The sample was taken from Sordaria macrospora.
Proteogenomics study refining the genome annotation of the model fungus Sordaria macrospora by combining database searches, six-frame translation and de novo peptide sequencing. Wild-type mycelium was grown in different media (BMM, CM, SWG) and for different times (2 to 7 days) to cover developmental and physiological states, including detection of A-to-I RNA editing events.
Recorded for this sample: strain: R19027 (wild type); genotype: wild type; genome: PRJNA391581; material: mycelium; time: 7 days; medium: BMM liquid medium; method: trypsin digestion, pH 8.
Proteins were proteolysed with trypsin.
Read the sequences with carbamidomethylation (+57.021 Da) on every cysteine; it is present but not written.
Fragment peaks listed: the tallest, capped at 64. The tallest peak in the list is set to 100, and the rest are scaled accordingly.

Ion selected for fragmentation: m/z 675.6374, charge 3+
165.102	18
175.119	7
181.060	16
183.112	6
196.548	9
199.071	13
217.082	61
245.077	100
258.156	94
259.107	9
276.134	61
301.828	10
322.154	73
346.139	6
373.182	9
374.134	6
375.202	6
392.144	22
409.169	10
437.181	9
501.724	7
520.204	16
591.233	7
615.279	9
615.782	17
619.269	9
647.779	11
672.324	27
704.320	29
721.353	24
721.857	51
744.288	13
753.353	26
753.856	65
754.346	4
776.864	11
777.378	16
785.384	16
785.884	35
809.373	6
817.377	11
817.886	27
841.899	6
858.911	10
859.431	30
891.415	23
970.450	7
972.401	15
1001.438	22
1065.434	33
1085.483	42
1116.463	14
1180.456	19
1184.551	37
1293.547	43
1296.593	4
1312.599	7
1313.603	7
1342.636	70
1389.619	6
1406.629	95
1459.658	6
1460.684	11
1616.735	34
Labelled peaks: y1 = 175.119 | y2 = 322.154 | y3 = 437.181 | y8 = 1065.434 | y9 = 1180.456 | y10 = 1293.547 | y11 = 1406.629 | y12(2+) = 753.353 | y13(2+) = 817.377 | b2 = 245.077 | b3 = 392.144 | b4 = 520.204 | b5 = 619.269 | y2-CH4SO = 258.156 | y3-CH4SO = 373.182 | y8-CH4SO = 1001.438 | y9-CH4SO = 1116.463 | y11-CH4SO = 1342.636 | y12-CH4SO(2+) = 721.353 | y13-NH3 = 1616.735 | y13-CH4SO(2+) = 785.384 | b3-H2O = 374.134 | a2 = 217.082 | int FQV = 375.202
Assignment: DEFQVLLDNNREDDM[Oxidation]R
Estimated confidence: near certain
PTMs: oxidation on M15
Monoisotopic mass: 2023.8905 Da
Precursor mass error: -0.1 ppm
Explained intensity: 54%
Bonds covered: 10 of 15
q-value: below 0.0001
Measured neutral mass: 2023.890 Da
Residues the ladder does not order: D1-E2, N9-D13